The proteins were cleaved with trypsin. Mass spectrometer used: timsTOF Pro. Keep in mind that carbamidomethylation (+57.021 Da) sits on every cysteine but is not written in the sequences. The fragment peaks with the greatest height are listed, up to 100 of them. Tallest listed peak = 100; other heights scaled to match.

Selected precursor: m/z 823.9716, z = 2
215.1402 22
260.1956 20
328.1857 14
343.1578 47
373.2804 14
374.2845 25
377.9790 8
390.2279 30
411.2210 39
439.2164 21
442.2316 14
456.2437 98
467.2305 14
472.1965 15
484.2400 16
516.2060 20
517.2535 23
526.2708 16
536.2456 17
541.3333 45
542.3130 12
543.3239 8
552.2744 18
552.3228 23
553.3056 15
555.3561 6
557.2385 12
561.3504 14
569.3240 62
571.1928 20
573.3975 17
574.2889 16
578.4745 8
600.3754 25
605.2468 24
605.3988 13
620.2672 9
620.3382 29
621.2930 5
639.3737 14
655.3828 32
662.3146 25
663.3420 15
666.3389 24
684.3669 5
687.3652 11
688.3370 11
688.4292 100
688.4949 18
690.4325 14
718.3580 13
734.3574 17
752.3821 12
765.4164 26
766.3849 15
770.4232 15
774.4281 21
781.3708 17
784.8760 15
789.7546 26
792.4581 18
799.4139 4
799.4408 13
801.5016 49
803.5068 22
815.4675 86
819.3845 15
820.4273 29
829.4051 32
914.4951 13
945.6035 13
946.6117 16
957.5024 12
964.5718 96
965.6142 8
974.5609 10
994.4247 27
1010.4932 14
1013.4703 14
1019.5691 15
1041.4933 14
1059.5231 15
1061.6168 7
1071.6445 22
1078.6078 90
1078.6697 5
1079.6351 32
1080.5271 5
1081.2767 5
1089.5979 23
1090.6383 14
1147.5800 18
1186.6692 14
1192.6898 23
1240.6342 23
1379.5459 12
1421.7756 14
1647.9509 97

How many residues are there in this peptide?
14 amino acid residues.

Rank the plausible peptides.
LLDNLNYIDSILIK
Estimated confidence: confident, 99%
Next best: n/a

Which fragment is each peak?
mz,ion
260.20,y2
373.28,y3
573.40,y5
688.43,y6
801.50,y7
964.57,y8
1078.61,y9
456.24,b4
569.32,b5
439.22,b4-17
666.34,b6-17
829.41,b7-17
541.33,a5
815.47,p-17^2
343.16,int(LDN)